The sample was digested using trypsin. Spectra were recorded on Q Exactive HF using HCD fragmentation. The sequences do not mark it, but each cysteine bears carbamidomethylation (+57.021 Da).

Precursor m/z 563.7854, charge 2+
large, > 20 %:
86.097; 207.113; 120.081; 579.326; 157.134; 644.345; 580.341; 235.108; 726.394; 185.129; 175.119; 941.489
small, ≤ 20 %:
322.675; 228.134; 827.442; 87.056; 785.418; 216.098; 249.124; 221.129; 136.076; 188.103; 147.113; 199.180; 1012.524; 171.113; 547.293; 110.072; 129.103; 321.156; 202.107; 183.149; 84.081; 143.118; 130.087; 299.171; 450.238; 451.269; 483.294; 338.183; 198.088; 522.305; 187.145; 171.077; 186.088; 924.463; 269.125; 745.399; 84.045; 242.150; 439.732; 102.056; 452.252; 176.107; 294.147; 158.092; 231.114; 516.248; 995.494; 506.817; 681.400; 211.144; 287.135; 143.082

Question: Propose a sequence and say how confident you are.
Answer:
- SFFTPPGVM(ox)K	98%

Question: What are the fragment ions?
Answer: 147.113 y_1 | 294.147 y_2 | 450.238 y_4 | 547.293 y_5 | 644.345 y_6 | 322.675 y_6^2 | 745.399 y_7 | 235.108 b_2 | 129.103 y_1-H2O | 130.087 y_1-NH3 | 483.294 y_5-CH4SO | 580.341 y_6-CH4SO | 207.113 a_2 | 84.081 imm(K-NH3) | 120.081 imm(F)

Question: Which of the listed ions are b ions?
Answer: b2.